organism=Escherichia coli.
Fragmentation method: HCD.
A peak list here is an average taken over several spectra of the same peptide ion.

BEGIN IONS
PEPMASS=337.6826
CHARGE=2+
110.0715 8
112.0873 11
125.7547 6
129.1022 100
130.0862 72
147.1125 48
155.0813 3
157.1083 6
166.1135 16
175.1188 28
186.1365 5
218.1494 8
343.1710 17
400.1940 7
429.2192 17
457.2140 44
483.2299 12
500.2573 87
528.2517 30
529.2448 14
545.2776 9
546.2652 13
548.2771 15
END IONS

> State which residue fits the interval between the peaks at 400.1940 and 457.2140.
The difference is 57.0200, which corresponds to glycine (G), residue mass 57.0215.

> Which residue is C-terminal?
Lysine [K].

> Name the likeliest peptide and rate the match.
RGEGGAK
Confidence: 0.99
Also possible: none

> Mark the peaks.
y1+ 147.1125, y2+ 218.1494, b3+ 343.1710, b4+ 400.1940, b5+ 457.2140, b6+ 528.2517, y1-H2O+ 129.1022, y1-NH3+ 130.0862, a2+ 186.1365, a5+ 429.2192, a6+ 500.2573, imm. R-NH3 112.0873

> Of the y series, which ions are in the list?
y1 and y2.

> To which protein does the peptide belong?
ATP-dependent RNA helicase RhlE (rhlE, P25888), residues 412 to 418.

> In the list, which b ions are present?
b3, b4, b5 and b6.

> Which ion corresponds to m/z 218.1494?
At m/z 218.1494: y2+, corresponding to the last 2 residues (AK), charge 1+.